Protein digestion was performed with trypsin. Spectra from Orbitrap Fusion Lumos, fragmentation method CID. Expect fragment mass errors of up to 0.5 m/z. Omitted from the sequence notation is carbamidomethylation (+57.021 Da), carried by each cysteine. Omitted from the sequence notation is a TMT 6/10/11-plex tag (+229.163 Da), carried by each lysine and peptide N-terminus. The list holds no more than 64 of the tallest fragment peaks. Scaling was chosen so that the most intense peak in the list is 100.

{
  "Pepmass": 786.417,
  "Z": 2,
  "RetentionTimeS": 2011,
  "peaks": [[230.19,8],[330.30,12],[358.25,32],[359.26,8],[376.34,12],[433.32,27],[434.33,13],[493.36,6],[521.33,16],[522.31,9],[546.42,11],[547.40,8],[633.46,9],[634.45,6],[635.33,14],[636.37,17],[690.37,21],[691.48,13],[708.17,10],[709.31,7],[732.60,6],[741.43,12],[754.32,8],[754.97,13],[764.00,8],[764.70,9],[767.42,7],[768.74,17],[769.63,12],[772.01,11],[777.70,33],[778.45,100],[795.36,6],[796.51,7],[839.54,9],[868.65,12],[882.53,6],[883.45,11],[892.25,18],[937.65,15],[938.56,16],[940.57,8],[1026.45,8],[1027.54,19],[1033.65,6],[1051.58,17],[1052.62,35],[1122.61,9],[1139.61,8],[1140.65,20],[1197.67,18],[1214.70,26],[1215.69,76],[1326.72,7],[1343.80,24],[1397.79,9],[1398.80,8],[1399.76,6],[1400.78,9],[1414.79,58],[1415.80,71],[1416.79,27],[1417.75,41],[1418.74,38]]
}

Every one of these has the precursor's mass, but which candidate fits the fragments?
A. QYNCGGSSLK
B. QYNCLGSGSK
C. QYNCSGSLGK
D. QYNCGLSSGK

QYNCSGSLGK, candidate C.

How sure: 0.99
Fragment annotation:
  330.30 a1
  358.25 b1
  376.34 y1
  433.32 y2
  493.36 a2
  521.33 b2
  546.42 y3
  633.46 y4
  635.33 b3
  690.37 y5
  767.42 a4
  777.70 precursor-H2O 2+
  795.36 b4
  882.53 b5
  937.65 y7
  1026.45 b7
  1033.65 y8-H2O
  1051.58 y8
  1122.61 b8-NH3
  1139.61 b8
  1214.70 y9